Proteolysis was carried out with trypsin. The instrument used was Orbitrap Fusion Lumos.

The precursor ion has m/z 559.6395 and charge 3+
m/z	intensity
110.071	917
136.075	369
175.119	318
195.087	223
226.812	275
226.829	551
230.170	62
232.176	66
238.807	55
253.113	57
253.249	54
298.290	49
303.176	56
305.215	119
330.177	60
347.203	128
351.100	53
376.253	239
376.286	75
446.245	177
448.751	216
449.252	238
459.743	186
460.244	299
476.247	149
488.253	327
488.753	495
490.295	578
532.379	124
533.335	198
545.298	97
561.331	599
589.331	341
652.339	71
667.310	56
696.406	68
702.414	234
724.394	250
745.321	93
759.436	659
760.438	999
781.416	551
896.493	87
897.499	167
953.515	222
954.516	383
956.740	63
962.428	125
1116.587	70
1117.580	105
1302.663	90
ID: [+304.2071]-ANAYGHGLLETAR
Conf.: 0.99
PTMs: a TMTpro tag on the N-terminus | Formula: C67[13C]7H118N20[15N]2O22 | Theoretical neutral mass: 1675.8967 Da | Precursor error: +0.0 ppm | Precursor neutral mass: 1675.897 Da | Residues whose order the peaks leave open: T11-A12
Peaks accounted for:
110.071	917	H immonium
136.075	369	Y immonium
175.119	318	y1+
195.087	223	int. GH
226.812	275	?
226.829	551	?
230.170	62	?
232.176	66	?
238.807	55	?
253.113	57	?
253.249	54	?
298.290	49	?
303.176	56	?
305.215	119	intact tag
330.177	60	y3-NH3+
347.203	128	y3+
351.100	53	?
376.253	239	b1+
376.286	75	?
446.245	177	?
448.751	216	y8++
449.252	238	y8++ iso1
459.743	186	b6++
460.244	299	?
476.247	149	y4+
488.253	327	b7++
488.753	495	?
490.295	578	b2+
532.379	124	?
533.335	198	a3+
545.298	97	?
561.331	599	b3+
589.331	341	y5+
652.339	71	?
667.310	56	?
696.406	68	?
702.414	234	y6+
724.394	250	b4+
745.321	93	?
759.436	659	y7+
760.438	999	?
781.416	551	b5+
896.493	87	y8+
897.499	167	?
953.515	222	y9+
954.516	383	?
956.740	63	?
962.428	125	?
1116.587	70	y10+
1117.580	105	?
1302.663	90	?